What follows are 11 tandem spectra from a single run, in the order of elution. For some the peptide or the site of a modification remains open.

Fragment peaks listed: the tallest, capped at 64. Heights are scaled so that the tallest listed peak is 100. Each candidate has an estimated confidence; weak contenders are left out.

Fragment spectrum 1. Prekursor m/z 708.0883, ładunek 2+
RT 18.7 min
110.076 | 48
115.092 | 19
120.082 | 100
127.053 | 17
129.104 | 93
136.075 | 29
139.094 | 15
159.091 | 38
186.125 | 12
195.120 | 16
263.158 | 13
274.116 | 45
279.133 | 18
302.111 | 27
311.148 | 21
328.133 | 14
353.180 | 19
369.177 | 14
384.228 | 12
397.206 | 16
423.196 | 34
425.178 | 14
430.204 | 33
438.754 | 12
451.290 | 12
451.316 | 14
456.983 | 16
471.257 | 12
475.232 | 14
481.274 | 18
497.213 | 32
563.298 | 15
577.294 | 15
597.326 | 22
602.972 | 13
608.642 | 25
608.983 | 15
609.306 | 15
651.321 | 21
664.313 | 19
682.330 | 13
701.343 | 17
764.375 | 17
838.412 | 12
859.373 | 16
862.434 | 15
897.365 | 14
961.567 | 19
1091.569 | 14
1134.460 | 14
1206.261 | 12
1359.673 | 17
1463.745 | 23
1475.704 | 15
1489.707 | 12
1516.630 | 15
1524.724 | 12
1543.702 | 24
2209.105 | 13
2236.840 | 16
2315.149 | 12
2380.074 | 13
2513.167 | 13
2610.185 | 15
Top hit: no reliable match

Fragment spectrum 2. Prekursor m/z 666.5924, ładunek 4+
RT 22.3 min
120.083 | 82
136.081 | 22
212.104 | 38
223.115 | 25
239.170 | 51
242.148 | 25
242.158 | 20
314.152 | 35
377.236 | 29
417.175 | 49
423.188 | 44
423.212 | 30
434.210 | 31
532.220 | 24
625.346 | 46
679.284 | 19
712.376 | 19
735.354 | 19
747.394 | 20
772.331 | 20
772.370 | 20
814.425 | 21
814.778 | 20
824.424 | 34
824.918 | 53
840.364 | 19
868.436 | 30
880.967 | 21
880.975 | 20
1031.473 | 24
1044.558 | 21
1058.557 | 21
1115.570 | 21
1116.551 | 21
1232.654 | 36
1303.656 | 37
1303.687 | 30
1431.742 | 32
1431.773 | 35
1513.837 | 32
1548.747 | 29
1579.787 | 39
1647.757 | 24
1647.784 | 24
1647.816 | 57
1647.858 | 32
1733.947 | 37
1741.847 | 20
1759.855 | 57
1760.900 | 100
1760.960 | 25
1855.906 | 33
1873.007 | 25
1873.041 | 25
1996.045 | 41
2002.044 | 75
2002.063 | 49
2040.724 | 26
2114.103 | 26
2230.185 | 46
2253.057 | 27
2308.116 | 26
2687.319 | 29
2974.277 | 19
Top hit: GPIHKNQKDDVAQTDLLQIDPNFG (confidence 0.90)
Peak identities:
* 120.08 = F immonium
* 417.18 = y4-17
* 434.21 = y4
* 625.35 = b17^3
* 772.37 = y7-18
* 814.43 = b22^3
* 824.42 = b15^2
* 880.97 = b16^2
* 1115.57 = b20^2
* 1116.55 = b10-17
* 1232.65 = b11
* 1303.66 = y23^2
* 1303.69 = b12
* 1431.74 = b13
* 1647.82 = b15
* 1760.90 = b16
* 2002.04 = b18
* 2230.19 = b20

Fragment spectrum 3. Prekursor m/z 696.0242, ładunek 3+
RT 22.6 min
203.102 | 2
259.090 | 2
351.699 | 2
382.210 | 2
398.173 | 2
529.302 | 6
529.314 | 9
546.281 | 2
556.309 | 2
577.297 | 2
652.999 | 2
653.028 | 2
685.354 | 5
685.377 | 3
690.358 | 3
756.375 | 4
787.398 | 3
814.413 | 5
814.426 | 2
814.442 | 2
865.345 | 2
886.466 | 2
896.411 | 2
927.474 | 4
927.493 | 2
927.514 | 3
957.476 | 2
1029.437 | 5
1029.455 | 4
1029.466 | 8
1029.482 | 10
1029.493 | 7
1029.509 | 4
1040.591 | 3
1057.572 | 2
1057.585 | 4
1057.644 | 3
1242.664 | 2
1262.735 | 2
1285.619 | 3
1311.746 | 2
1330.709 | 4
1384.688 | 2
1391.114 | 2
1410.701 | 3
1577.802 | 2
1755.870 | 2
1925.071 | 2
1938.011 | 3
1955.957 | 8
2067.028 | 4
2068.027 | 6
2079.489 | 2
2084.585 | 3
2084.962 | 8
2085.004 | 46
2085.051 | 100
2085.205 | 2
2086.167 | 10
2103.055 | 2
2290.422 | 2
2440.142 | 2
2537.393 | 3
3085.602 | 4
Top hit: LNERNEASDLLERLREE (confidence 0.90)
Peak identities:
* 259.09 = y2-18
* 351.70 = y5^2
* 529.30 = y8^2
* 546.28 = y4
* 577.30 = y14^3
* 685.35 = y5-17
* 690.36 = precursor-17^3
* 756.38 = b6
* 787.40 = y13^2
* 814.41 = y6-17
* 896.41 = b8-18
* 927.49 = y7-17
* 1029.46 = b9
* 1040.59 = y8-17
* 1057.59 = y8
* 1330.71 = y11
* 1384.69 = b12
* 1955.96 = y16-17

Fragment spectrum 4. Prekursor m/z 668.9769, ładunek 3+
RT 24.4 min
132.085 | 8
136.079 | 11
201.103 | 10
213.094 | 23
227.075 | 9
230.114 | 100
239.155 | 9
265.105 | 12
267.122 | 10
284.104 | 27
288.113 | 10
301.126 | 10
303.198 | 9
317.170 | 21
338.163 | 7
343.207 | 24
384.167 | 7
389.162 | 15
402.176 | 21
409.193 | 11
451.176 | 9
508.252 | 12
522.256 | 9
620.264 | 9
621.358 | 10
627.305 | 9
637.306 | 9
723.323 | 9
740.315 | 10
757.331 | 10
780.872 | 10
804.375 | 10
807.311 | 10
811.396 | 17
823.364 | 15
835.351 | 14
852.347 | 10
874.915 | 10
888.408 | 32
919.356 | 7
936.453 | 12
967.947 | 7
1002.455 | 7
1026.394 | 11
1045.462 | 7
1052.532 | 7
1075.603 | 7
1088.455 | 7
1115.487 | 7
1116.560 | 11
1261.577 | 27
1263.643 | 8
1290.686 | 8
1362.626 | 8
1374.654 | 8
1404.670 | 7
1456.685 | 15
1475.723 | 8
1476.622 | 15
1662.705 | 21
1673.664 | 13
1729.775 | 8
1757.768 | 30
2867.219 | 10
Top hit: WNTGETYTCVVAHEALPN (confidence 0.90)
Peak identities:
* 230.11 = y2
* 284.10 = b2-17
* 301.13 = b2
* 384.17 = b3-18
* 402.18 = b3
* 723.32 = b13-17^2
* 823.36 = b15-17^2
* 852.35 = b7
* 888.41 = b16^2
* 1052.53 = y10
* 1662.71 = b15
* 1757.77 = b16-18

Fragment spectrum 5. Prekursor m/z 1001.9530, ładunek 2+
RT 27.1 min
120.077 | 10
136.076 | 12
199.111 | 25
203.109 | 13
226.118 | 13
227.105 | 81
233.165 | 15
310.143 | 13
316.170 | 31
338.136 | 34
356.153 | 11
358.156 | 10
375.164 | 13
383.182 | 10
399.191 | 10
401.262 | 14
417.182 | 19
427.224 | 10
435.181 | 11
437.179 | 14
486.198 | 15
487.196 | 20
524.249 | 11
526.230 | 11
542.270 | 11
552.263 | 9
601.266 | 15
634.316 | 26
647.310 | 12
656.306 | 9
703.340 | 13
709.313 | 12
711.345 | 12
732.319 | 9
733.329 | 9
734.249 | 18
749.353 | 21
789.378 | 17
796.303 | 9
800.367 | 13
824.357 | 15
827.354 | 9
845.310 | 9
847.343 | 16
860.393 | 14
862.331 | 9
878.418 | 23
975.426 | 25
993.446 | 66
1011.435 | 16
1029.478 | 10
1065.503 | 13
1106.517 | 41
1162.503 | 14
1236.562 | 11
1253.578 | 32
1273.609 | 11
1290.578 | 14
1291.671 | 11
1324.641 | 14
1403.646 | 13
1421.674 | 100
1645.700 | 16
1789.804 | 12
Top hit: EPEPEPAFIDEDKMDQL (confidence 0.90)
Peak identities:
* 199.11 = a2
* 227.11 = b2
* 316.17 = PAF internal
* 338.14 = b3-18
* 356.15 = b3
* 358.16 = y3-17
* 435.18 = b4-18
* 634.32 = y5
* 711.35 = y12^2
* 732.32 = b7-18
* 749.35 = y6
* 860.39 = y7-18
* 975.43 = y8-18
* 993.45 = precursor-17^2
* 1106.52 = y9
* 1236.56 = b11-18
* 1253.58 = y10
* 1324.64 = y11
* 1403.65 = y12-18
* 1421.67 = y12

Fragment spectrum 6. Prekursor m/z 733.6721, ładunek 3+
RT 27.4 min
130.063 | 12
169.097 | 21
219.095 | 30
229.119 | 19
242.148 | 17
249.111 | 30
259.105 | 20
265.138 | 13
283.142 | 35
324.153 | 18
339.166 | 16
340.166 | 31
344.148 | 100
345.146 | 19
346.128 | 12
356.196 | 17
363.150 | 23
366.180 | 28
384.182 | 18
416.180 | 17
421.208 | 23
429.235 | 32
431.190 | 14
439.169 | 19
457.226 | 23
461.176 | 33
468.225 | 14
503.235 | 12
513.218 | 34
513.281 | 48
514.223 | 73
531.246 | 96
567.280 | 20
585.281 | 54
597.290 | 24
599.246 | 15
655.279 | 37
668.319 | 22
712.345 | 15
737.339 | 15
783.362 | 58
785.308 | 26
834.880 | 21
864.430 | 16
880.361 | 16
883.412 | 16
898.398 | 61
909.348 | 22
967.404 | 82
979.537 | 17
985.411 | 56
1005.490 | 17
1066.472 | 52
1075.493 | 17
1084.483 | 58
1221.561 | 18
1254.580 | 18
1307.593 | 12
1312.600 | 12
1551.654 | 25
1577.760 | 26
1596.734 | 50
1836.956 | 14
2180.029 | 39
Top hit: LDDLQPWHSFGADSVPANTE (confidence 0.90)
Peak identities:
* 229.12 = b2
* 249.11 = y2
* 283.14 = PAN internal
* 344.15 = b3
* 345.15 = y3-18
* 346.13 = y3-17
* 363.15 = y3
* 416.18 = y4-18
* 429.24 = a4
* 457.23 = b4
* 503.24 = b8^2
* 514.22 = y5-17
* 531.25 = y5
* 567.28 = b5-18
* 585.28 = b5
* 834.88 = b15^2
* 883.41 = b16^2
* 1005.49 = b8
* 1075.49 = b9-17
* 1221.56 = b10-18
* 1596.73 = y15-18

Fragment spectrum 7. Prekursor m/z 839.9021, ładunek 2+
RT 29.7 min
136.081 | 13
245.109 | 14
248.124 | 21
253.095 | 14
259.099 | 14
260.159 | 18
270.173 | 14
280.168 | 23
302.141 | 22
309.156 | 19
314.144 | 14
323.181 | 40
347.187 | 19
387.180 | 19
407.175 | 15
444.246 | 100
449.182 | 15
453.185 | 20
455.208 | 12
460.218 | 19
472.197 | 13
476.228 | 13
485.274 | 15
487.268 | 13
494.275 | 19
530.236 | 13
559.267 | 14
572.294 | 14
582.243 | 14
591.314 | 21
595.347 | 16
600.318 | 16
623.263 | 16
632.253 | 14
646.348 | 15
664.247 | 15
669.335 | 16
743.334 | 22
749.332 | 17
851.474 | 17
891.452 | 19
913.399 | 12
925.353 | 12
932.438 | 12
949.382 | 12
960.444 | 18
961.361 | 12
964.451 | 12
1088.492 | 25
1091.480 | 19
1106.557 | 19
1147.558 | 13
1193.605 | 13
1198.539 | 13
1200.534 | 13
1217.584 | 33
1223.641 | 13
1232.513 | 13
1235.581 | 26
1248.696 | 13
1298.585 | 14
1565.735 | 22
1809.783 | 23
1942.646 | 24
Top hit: GPPEIYSDTQFPSLQ (confidence 0.90)
Peak identities:
* 260.16 = y2
* 347.19 = y3
* 444.25 = y4
* 591.31 = y5
* 932.44 = a9
* 960.44 = b9
* 1088.49 = b10
* 1235.58 = b11

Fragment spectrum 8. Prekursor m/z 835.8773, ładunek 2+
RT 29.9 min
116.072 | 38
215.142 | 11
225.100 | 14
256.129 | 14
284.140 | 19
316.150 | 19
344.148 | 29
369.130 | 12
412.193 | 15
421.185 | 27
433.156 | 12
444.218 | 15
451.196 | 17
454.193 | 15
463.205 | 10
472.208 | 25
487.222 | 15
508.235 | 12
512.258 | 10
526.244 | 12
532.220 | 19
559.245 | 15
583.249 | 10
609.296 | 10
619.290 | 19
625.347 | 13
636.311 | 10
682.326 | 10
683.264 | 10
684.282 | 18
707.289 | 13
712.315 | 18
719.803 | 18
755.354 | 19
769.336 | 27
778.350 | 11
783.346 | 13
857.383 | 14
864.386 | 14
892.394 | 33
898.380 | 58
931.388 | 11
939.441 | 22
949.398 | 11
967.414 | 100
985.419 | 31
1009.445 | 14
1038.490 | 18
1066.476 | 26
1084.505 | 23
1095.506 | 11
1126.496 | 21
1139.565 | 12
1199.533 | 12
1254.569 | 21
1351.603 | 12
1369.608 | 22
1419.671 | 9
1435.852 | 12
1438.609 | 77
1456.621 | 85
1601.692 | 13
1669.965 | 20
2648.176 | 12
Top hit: DDLQPWHSFGADSVP (confidence 0.99)
Peak identities:
* 116.07 = y1
* 215.14 = y2
* 316.15 = a3
* 344.15 = b3
* 454.19 = b4-18
* 472.21 = b4
* 508.24 = PWHS internal
* 583.25 = b10-18^2
* 719.80 = b13-18^2
* 755.35 = b6
* 769.34 = b14-18^2
* 778.35 = b14^2
* 892.39 = b7
* 1084.51 = y10-18
* 1126.50 = b9
* 1199.53 = y11
* 1254.57 = b11
* 1351.60 = b12-18
* 1369.61 = b12
* 1438.61 = b13-18
* 1456.62 = b13

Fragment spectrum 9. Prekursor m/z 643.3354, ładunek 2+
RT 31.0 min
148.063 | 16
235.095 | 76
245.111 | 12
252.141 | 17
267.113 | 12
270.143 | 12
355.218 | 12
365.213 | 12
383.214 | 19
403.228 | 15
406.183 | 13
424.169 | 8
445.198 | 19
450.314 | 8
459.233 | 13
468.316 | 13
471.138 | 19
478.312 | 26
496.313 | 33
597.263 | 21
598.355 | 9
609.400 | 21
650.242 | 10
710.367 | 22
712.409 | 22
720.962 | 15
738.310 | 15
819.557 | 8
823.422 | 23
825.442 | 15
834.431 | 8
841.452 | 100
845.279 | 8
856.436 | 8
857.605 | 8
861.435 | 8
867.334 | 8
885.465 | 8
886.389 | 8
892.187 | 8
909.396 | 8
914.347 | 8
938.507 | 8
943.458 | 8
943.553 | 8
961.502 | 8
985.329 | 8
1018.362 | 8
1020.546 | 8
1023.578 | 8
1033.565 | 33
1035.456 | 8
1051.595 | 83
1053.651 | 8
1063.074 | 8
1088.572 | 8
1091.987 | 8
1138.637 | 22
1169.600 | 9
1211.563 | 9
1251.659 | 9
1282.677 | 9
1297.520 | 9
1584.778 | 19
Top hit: LPATIICEPISE (confidence 0.90)
Peak identities:
* 148.06 = y1
* 235.10 = y2
* 365.21 = b4-18
* 459.23 = IICE internal
* 478.31 = b5-18
* 496.31 = b5
* 609.40 = b6
* 712.41 = b7
* 841.45 = b8
* 938.51 = b9
* 1033.57 = b10-18
* 1051.60 = b10
* 1138.64 = b11

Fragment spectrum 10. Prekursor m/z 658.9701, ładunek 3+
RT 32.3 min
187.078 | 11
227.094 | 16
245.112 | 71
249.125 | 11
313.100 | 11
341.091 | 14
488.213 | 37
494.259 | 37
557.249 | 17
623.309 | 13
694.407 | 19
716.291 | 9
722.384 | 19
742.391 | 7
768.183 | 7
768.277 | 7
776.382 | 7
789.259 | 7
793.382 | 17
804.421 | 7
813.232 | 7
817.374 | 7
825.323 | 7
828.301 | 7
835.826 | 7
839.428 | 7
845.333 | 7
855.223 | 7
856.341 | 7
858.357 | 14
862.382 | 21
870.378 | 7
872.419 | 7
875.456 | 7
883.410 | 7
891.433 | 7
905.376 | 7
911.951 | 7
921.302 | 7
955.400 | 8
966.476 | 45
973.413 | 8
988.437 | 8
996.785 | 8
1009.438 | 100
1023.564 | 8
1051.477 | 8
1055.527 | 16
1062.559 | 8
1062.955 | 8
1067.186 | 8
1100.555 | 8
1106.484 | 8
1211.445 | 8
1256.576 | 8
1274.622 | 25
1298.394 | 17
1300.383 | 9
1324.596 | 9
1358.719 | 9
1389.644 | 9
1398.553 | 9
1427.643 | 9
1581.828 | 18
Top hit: FPDQFSTGEPPALDEVPE (confidence 0.60)
Peak identities:
* 245.11 = y2
* 488.21 = b4
* 494.26 = PPALD internal
* 862.38 = b8-18
* 966.48 = y9
* 1009.44 = b9
* 1106.48 = b10
* 1256.58 = b12-18

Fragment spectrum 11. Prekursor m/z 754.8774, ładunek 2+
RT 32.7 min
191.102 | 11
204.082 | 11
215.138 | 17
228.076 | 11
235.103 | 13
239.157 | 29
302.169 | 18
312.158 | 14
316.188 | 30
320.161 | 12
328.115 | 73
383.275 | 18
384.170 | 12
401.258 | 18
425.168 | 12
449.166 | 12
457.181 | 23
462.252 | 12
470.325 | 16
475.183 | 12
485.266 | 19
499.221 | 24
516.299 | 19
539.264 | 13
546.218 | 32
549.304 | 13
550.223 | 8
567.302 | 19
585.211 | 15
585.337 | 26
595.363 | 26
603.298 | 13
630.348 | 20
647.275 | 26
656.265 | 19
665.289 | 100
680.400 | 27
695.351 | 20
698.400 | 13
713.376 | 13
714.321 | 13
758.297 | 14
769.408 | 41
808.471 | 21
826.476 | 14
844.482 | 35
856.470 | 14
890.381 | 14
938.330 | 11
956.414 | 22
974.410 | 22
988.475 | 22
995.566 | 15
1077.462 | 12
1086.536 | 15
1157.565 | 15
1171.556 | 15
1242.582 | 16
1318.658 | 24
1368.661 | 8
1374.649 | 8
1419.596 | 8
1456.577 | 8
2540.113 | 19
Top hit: TLTISSLQPDDFAT (confidence 0.90)
Peak identities:
* 191.10 = y2
* 215.14 = b2
* 316.19 = b3
* 320.16 = y3-18
* 328.12 = PDD internal
* 449.17 = DDFA internal
* 475.18 = PDDF internal
* 516.30 = b5
* 546.22 = PDDFA internal
* 550.22 = y5-18
* 647.28 = y6-18
* 665.29 = y6
* 698.40 = b7-18
* 826.48 = b8-18
* 844.48 = b8
* 1318.66 = b12

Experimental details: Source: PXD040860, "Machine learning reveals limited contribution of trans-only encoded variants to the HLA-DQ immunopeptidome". Material from Homo sapiens was analysed. Sample conditions: run type: fraction series; strain: IHW09093; material: HLA-homozygous B lymphoblastoid cells; medium: RPMI with 15% fetal bovine serum and sodium pyruvate; extract: HLA-DQ-bound peptides (SPVL3 antibody affinity eluate); fraction: RP-HPLC fraction 23. Digestion enzyme: none used. Instrument used: TripleTOF 5600.